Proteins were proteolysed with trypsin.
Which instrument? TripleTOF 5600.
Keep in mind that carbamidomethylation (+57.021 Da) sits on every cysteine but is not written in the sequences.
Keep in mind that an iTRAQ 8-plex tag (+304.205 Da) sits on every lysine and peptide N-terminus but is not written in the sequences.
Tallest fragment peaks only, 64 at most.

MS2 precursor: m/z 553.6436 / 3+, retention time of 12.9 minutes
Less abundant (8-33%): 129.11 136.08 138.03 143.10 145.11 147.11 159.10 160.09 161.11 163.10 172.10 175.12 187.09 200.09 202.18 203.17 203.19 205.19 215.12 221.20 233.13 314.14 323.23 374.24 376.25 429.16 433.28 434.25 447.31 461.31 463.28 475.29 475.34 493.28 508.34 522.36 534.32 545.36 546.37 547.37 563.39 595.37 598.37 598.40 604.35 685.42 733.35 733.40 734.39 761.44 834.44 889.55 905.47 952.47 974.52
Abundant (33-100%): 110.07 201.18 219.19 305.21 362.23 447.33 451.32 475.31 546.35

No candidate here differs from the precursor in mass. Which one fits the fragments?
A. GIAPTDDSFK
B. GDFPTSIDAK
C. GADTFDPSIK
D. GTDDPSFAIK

GIAPTDDSFK, candidate A. Count the b and y ions that match: 6 for A, 3 for B, 2 for C and 3 for D.

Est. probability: 0.95
Annotated peaks:
y1: 451.32
y3: 685.42
b1: 362.23
b2: 475.31
b3: 546.35
b7: 974.52
a2: 447.33
internal PTDD: 429.16
intact tag: 305.21